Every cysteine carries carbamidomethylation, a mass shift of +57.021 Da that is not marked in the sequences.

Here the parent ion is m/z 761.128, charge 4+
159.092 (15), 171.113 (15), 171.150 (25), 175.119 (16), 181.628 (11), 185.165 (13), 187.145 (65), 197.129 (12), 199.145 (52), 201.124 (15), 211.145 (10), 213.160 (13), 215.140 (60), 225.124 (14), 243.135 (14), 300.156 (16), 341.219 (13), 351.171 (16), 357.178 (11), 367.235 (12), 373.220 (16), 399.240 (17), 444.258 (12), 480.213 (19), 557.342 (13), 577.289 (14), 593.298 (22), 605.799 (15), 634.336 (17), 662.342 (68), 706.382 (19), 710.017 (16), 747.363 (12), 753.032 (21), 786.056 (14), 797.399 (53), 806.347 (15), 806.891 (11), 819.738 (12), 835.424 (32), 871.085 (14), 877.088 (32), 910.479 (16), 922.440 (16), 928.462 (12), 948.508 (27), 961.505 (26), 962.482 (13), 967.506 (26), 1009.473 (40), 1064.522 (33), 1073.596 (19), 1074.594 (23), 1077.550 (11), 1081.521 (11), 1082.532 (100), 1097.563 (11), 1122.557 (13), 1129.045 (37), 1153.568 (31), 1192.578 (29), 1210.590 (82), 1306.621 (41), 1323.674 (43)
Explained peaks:
- y1, 175.119
- a2, 215.140
- b2-H2O, 225.124
- b2, 243.135
- b3, 300.156
- int(LGLG), 341.219
- y18 3+, 710.017
- y19 3+, 753.032
- y20 3+, 786.056
- y6, 806.347
- y21 3+, 819.738
- y23 3+, 877.088
- y16 2+, 962.482
- y18 2+, 1064.522
- y19 2+, 1129.045
- y23-NH3 2+, 1306.621
Peptide candidates:
- ELGLGDTVEGFNAHLIHGYIVHDYESR (highly likely)
Modified residues: none; Molecular formula: C136H201N37O43; Intensity explained: 24%; Measured neutral mass: 3040.483 Da

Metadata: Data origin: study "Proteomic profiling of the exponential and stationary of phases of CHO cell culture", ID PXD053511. Species sampled: Cricetulus griseus. The sample: strain: CHO-K1GS (non-antibody producing); material: cell pellet; medium: CD FortiCHO with 4 mM L-glutamine; treatment: cycloheximide before harvest; dose: 100 µg/ml for 5 min; time: 96 h (exponential phase). The digest was prepared with trypsin. Fragmentation was carried out by HCD, with Orbitrap Eclipse as the instrument.